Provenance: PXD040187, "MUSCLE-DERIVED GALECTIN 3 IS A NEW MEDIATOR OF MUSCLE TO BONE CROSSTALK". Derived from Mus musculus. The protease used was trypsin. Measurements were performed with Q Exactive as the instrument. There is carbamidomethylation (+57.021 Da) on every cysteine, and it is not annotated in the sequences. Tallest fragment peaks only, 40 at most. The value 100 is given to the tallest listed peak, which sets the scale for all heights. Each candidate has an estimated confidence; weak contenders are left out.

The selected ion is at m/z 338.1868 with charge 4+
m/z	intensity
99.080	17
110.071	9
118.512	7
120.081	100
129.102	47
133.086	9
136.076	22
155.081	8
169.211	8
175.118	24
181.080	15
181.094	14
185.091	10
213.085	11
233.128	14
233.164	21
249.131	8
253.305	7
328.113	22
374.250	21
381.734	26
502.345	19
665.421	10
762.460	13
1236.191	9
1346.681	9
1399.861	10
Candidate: LFPDDPYKKAR
How sure: 0.99
PTMs: none; Chemical formula: C63H96N16O17; Precursor mass error: +3.1 ppm; Share of listed intensity explained: 59%; Protein match: Glutathione S-transferase omega-1 (Gsto1, O09131); Position in protein: 102-112; Protein's organism: Mus musculus; Residues whose order the peaks leave open: L1-D5, P6-Y7, K9-A10
Fragment assignments: [(120.081, "immonium F"), (136.076, "immonium Y"), (175.118, "y1"), (185.091, "int PD-CO"), (213.085, "int PD"), (233.164, "a2"), (328.113, "int PDD"), (374.250, "y3"), (381.734, "y6^2+"), (502.345, "y4"), (762.460, "y6")]